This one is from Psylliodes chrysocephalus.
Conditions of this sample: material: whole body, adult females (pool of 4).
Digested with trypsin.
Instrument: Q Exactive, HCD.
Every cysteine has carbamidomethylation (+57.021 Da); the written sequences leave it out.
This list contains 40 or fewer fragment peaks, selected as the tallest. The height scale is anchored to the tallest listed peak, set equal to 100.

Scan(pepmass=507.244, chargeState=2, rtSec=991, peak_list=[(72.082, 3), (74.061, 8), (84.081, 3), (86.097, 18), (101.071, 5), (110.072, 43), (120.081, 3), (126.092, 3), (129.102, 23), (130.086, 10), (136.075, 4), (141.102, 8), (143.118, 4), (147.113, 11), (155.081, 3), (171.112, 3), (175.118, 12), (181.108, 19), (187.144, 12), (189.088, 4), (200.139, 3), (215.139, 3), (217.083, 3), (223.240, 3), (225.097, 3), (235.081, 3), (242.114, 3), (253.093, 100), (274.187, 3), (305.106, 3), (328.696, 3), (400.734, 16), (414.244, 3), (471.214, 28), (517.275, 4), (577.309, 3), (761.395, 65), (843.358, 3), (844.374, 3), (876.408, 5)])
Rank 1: HDPFSSPAR, fairly high
Molecular formula: C44H64N14O14
Calculated mass: 1012.4726 Da
Intensity explained: 52%
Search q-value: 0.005
Protein match: Vinculin (PSYICH_LOCUS3225, A0A9P0G8R2)
Measured neutral mass: 1012.473 Da
Order taken from the database: P3-F4, S5-A8
Peak labels: {"175.12": "y1", "517.28": "y5", "761.40": "y7", "876.41": "y8", "253.09": "b2", "235.08": "b2-H2O", "225.10": "a2", "110.07": "imm. H", "120.08": "imm. F"}